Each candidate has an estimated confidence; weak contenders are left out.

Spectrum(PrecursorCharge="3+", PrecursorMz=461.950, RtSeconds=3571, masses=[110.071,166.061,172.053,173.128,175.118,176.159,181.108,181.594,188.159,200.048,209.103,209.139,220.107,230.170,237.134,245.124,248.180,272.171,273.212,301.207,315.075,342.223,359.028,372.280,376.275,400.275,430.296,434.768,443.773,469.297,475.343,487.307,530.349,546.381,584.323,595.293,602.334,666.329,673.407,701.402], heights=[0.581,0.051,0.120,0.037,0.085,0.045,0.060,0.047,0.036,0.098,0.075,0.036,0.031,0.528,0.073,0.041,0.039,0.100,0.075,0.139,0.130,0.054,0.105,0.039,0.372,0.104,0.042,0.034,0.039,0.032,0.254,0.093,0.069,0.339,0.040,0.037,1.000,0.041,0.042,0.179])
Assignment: (+229.16)-AVSDVHAVK(+229.16)
Assignment confidence: 99%
Modified residues: a TMT 6/10/11-plex tag on the N-terminus and a TMT 6/10/11-plex tag on K9 | Elemental formula: C56[13C]8H108N14[15N]2O17 | Theoretical neutral mass: 1382.8287 Da | Share of listed intensity explained: 77% | Bond coverage: 8 of 8 | Residues the ladder does not order: none
Assignments:
ion	m/z
b4	602.334
Imm-H	110.071
tag ion	230.170
y1	376.275
y3	546.381
y2	475.343
b5	701.402
b1	301.207
b2	400.275
b3	487.307
a1	273.212
int HA	209.103
int VH	237.134
int HA-CO	181.108
y4++	342.223
a5	673.407
b4-H2O	584.323
a2	372.280
int VH-CO	209.139
b3-H2O	469.297

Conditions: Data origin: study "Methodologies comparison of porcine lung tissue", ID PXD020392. The biological source of the sample is Sus scrofa domesticus. Experimental condition: material: lung tissue; tmt mix: control and hydrogen sulfide inhalation lung samples; fraction: fraction 4. Proteins were subjected to digestion with trypsin. Note that the data were acquired on Orbitrap Fusion Lumos with HCD fragmentation.